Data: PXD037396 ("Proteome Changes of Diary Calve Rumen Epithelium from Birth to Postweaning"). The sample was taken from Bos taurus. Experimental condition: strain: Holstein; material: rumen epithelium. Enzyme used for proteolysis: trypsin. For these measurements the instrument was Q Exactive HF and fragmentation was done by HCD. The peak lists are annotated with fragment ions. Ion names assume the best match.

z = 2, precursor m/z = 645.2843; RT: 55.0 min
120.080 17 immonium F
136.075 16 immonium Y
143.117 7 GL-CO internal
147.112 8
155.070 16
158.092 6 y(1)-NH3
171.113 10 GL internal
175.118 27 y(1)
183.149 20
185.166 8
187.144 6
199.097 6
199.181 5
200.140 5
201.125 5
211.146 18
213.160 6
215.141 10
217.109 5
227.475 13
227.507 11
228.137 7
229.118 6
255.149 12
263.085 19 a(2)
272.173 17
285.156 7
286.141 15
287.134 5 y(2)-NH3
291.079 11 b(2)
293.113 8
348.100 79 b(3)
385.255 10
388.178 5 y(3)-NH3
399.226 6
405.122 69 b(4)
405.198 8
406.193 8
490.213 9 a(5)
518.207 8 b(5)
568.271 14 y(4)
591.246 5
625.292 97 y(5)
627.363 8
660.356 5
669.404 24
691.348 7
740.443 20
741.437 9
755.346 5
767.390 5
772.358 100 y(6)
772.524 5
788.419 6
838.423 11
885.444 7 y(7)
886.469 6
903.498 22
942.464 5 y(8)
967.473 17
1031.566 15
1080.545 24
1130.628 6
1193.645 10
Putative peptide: C(+39.99)FGGLFGYTER
Estimated confidence: moderate, 75%